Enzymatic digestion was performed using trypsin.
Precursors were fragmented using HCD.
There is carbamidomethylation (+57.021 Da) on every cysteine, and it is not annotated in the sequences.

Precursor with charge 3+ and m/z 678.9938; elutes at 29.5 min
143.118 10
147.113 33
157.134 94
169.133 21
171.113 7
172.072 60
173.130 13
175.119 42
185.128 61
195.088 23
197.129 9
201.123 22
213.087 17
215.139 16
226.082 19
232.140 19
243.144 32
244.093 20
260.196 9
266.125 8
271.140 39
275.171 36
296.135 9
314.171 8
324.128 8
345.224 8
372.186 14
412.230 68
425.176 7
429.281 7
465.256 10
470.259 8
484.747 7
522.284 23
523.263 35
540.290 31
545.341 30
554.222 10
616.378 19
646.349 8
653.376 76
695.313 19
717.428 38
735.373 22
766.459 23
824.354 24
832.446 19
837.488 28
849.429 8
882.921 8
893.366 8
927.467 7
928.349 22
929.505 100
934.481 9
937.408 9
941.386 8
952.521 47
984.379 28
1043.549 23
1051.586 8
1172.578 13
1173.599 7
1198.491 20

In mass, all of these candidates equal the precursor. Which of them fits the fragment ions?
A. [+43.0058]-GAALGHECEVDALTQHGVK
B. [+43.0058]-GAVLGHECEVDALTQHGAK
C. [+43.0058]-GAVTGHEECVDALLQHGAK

It is C, [+43.0058]-GAVTGHEECVDALLQHGAK.

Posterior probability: 0.99
What each peak is:
143.118	AV-CO internal
147.113	y1
171.113	AV internal
172.072	b2
195.088	GH internal
201.123	y2-NH3
243.144	a3
266.125	QH internal
271.140	b3
275.171	y3
296.135	TGH internal
324.128	GHE internal
372.186	b4
412.230	y4
425.176	TGHE internal
523.263	y5-NH3
540.290	y5
653.376	y6
695.313	b7
766.459	y7
824.354	b8
837.488	y8
882.921	y16++
952.521	y9
984.379	b9
1051.586	y10
1198.491	b11
Another precursor seems to contribute: ALENPDTASLLGR (2+, m/z 678.86): y1 175.119, b2 185.128, y2 232.140, b3 314.171, y3 345.224, y5 545.341, y6 616.378, y7 717.428, y9 929.505, y10 1043.549